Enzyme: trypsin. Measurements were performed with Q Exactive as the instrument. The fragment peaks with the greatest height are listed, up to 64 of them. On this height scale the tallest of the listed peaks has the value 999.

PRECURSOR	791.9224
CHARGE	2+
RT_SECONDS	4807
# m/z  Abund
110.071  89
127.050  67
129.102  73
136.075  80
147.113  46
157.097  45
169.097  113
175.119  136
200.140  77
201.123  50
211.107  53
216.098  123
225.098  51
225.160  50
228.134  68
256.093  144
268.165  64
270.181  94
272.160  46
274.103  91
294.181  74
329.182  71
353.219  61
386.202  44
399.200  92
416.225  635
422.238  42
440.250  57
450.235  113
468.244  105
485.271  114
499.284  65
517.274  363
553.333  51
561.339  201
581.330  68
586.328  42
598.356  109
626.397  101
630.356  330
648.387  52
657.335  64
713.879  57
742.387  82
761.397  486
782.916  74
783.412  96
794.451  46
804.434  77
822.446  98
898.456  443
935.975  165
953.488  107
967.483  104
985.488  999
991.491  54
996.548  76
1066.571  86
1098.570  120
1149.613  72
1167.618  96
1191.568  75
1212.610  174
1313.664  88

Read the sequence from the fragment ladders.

The precursor ion at m/z 791.9224 carries charge 2+, so its neutral mass is 1581.830 Da.

y-ion series, C-terminus onward, starting at 19.018 (water plus a proton):
y1 175.119: +156.101 = R
y(n) 416.225: +241.106 = an open gap
y(n) 517.274: +101.049 = T
y(n) 630.356: +113.082 = L/I
y(n) 761.397: +131.041 = M
y(n) 898.456: +137.059 = H
y(n) 985.488: +87.032 = S
y(n) 1098.570: +113.082 = L/I
y(n) 1212.610: +114.040 = N
y(n) 1313.664: +101.054 = T
Beyond the last y ion, up to the whole peptide (MH+): 269.17 = tentatively L/I + R, order unknown

b-ion ladder, read starting at the N-terminus, from a single proton (1.007):
b(n) 157.097: +156.090 = tentatively R, or G + V, order unknown
b(n) 270.181: +113.084 = L/I
b(n) 485.271: +215.090 = tentatively N + T, or Q + S, order unknown
b(n) 598.356: +113.085 = L/I
b(n) 822.446: +224.090 = tentatively H + S, order unknown
b(n) 953.488: +131.042 = M
b(n) 1066.571: +113.083 = L/I
b(n) 1167.618: +101.047 = T

So far the sequence reads [156.090]LTNLSHMLT[241.106]R, with masses in place of the unread parts. Leu and Ile weigh the same, so both are written L.

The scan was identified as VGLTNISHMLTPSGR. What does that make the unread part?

156.090: VG, 156.090 by calculation
241.106: PSG, 241.106 by calculation
Total: 1581.830 Da calculated, 1581.830 Da from the precursor.

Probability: 99%
Marked peaks: Imm-H 110.071 | a2 129.102 | b2 157.097 | y1 175.119 | internal NI-CO 200.140 | internal IS 201.123 | internal TN 216.098 | internal SH 225.098 | internal NI 228.134 | b3 270.181 | internal GLT 272.160 | internal LTN 329.182 | b4-H2O 353.219 | internal GLTN 386.202 | y4-NH3 399.200 | y4 416.225 | b5-NH3 468.244 | b5 485.271 | y5 517.274 | b6-NH3 581.330 | b6 598.356 | y6 630.356 | y12²⁺ 657.335 | y13²⁺ 713.879 | y14²⁺ 742.387 | y7 761.397 | precursor-H2O²⁺ 782.916 | precursor-NH3²⁺ 783.412 | a8 794.451 | b8-H2O 804.434 | b8 822.446 | y8 898.456 | b9 953.488 | y9-H2O 967.483 | y9 985.488 | b10 1066.571 | y10 1098.570 | b11-H2O 1149.613 | b11 1167.618 | y11 1212.610 | y12 1313.664